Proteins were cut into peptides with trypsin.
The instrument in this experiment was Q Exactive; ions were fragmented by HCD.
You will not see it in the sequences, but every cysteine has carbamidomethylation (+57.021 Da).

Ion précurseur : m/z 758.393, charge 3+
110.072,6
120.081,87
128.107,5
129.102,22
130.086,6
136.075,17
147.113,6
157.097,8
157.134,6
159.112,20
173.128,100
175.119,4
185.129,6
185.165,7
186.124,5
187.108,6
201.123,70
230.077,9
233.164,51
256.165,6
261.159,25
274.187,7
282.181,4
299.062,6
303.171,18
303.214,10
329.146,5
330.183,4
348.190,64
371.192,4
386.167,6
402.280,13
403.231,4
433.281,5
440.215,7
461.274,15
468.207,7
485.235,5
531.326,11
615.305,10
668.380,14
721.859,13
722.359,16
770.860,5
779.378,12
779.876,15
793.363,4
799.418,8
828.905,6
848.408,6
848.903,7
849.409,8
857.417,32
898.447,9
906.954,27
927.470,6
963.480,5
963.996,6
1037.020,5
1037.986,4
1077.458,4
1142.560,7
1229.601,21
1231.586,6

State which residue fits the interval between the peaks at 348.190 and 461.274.
A gap of 113.084 fits leucine or isoleucine (L/I), residue mass 113.084.

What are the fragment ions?
* 173.128 = a2
* 120.081 = imm(F)
* 201.123 = b2
* 348.190 = b3
* 233.164 = IF-CO internal
* 857.417 = y15 2+
* 906.954 = y16 2+
* 261.159 = IF internal
* 129.102 = y1-H2O
* 1229.601 = y10
* 159.112 = VS-CO internal
* 722.359 = y12 2+ M+1
* 461.274 = b4
* 779.876 = y13 2+ M+1
* 668.380 = y5
* 402.280 = y3
* 721.859 = y12 2+
* 779.378 = y13 2+
* 531.326 = y4
* 303.214 = y2
* 615.305 = y10 2+
* 898.447 = y16-NH3 2+
* 230.077 = DN internal
* 799.418 = y6
* 849.409 = y15-NH3 2+ M+1
* 157.097 = VG internal
* 1142.560 = y9
* 848.903 = y15-NH3 2+
* 147.113 = y1
* 256.165 = VGV internal
* 110.072 = imm(H)
* 927.470 = y7
* 187.108 = VS internal
* 386.167 = GVDN internal
* 130.086 = y1-NH3
* 848.408 = y15-H2O 2+
* 828.905 = y14 2+
* 963.480 = y17 2+
* 1037.020 = y18 2+
* 770.860 = y13-NH3 2+
* 329.146 = VDN internal
* 433.281 = a4
* 330.183 = b3-H2O
* 371.192 = VGVD internal

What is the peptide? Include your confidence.
SIFIVGVDNVSSQQMHEVRK - 0.99